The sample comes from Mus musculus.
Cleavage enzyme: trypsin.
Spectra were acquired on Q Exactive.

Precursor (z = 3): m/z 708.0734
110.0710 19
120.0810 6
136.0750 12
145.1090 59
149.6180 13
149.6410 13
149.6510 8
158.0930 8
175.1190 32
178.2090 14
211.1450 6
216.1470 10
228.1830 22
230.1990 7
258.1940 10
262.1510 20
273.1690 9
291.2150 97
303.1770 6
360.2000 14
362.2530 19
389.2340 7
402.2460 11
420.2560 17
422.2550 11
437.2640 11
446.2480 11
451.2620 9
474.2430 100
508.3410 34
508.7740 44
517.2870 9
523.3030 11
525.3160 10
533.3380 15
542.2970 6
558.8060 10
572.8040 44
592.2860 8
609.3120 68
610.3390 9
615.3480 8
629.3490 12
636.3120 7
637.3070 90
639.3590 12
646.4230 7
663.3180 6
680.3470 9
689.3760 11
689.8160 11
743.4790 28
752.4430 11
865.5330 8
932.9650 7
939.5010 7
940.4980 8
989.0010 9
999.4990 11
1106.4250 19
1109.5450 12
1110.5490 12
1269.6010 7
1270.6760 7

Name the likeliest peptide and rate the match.
(itraq4)-FK(itraq4)AEHDQLLLNYAK(itraq4)
How sure: almost certain
Other contenders: -

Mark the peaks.
immonium H (110.0710), immonium F (120.0810), immonium Y (136.0750), whole tag (145.1090), y1+ (291.2150), y2+ (362.2530), b5++ (451.2620), b6++ (508.7740), y3+ (525.3160), b7++ (572.8040), b8++ (629.3490), y4+ (639.3590), y5+ (752.4430), y6+ (865.5330)

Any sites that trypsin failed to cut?
Cleavage was missed after K2, for a total of 1.

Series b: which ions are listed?
b5, b6, b7 and b8.

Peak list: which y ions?
y1, y2, y3, y4, y5 and y6.